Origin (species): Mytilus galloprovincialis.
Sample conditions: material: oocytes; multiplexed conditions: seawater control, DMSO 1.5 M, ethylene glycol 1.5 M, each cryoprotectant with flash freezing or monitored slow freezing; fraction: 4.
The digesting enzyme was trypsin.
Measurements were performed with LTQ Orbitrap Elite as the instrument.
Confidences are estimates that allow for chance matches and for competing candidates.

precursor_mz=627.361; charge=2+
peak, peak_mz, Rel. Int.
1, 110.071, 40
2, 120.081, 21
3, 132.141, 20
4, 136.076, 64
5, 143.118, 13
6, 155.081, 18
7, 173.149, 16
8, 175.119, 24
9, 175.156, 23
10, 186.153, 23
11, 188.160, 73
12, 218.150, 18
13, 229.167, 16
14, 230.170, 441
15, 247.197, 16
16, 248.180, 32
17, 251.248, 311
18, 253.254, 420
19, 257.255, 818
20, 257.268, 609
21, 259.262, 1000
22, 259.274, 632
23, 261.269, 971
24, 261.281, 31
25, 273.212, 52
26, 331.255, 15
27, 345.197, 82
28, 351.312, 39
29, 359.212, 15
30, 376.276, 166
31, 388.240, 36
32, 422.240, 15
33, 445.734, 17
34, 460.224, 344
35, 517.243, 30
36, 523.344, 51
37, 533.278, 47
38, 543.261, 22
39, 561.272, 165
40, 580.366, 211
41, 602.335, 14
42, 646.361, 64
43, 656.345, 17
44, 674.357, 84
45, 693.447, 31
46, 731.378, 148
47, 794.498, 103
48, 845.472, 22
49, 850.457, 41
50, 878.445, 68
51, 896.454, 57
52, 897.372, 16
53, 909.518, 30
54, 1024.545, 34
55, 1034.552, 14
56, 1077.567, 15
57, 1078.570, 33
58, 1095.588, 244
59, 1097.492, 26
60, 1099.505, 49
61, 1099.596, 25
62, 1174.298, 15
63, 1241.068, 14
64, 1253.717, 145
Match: [+229.1629]-DDTLGFK[+229.1629], probability 99%
Modified residues: a TMT 6/10/11-plex tag on the N-terminus and a TMT 6/10/11-plex tag on K7 | Chemical formula: C51[13C]8H94N10[15N]2O17 | Calculated monoisotopic mass: 1252.7069 Da | Matched intensity: 28% | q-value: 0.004 | Measured neutral mass: 1252.707 Da | Residues whose order the peaks leave open: none
Peaks accounted for: 376.28 -> y1, 523.34 -> y2, 580.37 -> y3, 693.45 -> y4, 794.50 -> y5, 909.52 -> y6, 345.20 -> b1, 460.22 -> b2, 561.27 -> b3, 674.36 -> b4, 731.38 -> b5, 878.45 -> b6, 543.26 -> b3-H2O, 656.35 -> b4-H2O, 533.28 -> a3, 646.36 -> a4, 850.46 -> a6, 1253.72 -> p, 120.08 -> immonium F, 230.17 -> cleaved tag